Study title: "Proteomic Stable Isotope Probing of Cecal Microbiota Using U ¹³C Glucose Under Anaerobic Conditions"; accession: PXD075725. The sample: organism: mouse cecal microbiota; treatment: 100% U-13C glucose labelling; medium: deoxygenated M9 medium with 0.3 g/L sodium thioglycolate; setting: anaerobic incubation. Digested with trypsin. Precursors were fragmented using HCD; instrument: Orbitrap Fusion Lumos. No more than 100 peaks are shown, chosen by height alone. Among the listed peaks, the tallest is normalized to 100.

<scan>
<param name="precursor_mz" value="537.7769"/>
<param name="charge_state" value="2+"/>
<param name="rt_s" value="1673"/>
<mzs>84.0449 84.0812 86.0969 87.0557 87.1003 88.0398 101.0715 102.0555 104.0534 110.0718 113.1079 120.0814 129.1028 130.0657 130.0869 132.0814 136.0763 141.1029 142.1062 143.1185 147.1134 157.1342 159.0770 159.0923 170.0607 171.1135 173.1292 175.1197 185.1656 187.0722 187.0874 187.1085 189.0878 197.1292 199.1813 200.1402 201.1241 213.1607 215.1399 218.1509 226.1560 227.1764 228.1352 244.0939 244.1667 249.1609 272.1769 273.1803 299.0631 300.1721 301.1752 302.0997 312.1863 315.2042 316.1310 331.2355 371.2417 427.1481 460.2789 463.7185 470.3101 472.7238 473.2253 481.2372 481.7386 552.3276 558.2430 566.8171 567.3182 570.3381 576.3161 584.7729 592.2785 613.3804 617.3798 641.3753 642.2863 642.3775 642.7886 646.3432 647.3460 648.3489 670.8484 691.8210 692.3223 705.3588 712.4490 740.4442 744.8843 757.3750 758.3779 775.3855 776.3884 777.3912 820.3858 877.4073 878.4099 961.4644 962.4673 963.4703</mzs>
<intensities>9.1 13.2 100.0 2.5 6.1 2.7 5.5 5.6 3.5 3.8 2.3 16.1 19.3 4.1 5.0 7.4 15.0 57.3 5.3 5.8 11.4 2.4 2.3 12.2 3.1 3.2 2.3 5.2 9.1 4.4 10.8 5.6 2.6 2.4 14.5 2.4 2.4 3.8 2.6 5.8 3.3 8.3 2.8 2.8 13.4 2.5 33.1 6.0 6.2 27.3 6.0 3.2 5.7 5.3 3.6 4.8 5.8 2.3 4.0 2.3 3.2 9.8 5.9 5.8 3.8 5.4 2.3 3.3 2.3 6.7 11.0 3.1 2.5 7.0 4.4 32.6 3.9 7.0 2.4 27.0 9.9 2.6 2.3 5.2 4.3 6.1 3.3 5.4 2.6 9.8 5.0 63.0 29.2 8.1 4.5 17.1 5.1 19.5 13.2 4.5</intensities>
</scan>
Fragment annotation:
- y1+ +K, 147.11
- y2+ +A, 218.15
- y3+ +L, 331.24
- y4+ +E, 460.28
- y6+ +GE, 646.34
- y7+ +E, 775.39
- y8+ +W, 961.46
- y8++, 481.24
- b2+ +IW, 300.17
- y1-H2O+, 129.10
- y1-NH3+, 130.09
- y2-H2O+, 200.14
- y2-NH3+, 201.12
- y7-H2O+, 757.38
- y8-NH3++, 472.72
- a2+, 272.18
- EG-CO internal, 159.08
- EG internal, 187.07
- WE internal, 316.13
- E-H2O immonium, 84.04
- K-NH3 immonium, 84.08
- L/I immonium, 86.10
- E immonium, 102.06
- W immonium, 159.09
- L/I immonium M+1, 87.10
- a2+ M+1, 273.18
- b2+ M+1, 301.18
- y8-NH3++ M+1, 473.23
- y8++ M+1, 481.74
- y6+ M+1, 647.35
- y6+ M+2, 648.35
- y7-H2O+ M+1, 758.38
- y7+ M+1, 776.39
- y7+ M+2, 777.39
- y8+ M+1, 962.47
- y8+ M+2, 963.47
Likeliest peptide: IWEGEELAK
P(correct): 99%
Formula: C49H75N11O16 | Share of listed intensity explained: 55% | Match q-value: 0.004 | Observed mass: 1073.539 Da | Order not fixed by the main ion series: G4-E5